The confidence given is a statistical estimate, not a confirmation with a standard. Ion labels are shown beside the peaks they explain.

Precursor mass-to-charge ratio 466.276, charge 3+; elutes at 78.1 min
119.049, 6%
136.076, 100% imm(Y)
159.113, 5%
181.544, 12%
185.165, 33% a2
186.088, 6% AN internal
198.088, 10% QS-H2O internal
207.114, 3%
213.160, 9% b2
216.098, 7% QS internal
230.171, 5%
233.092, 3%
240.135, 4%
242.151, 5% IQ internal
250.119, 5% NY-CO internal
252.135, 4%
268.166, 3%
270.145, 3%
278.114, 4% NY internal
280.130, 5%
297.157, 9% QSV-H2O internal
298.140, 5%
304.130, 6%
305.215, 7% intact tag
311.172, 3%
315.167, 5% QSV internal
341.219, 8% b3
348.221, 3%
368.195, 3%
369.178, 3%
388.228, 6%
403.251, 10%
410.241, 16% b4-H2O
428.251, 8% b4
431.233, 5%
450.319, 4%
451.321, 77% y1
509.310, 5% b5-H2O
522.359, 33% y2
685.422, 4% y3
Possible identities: {"VIQSVANYAK[TMTpro]": "almost certain, 99%"}
Chemical formula: C57[13C]7H106N14[15N]2O18
Species: Mus musculus
Order not shown by the fragments: V1-I2, V5-N7

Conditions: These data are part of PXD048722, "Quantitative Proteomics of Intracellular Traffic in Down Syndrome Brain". The biological source of the sample is Mus musculus. The study asks whether chronic fluoxetine treatment in young adulthood changes the synaptic proteome of the cerebral cortex in the Ts65Dn Down syndrome mouse model compared with euploid littermates. Male trisomic and euploid mice received fluoxetine or water from 28 to 88 days of age (4 per group), and synaptic fractions were compared by multiplexed quantitative proteomics. Experimental condition: strain: Ts65Dn x B6C3F1 offspring; material: cerebral cortex synaptic fraction; extract: Triton-insoluble synaptic fraction. Protease for the digest: trypsin. MS/MS acquired on Orbitrap Fusion.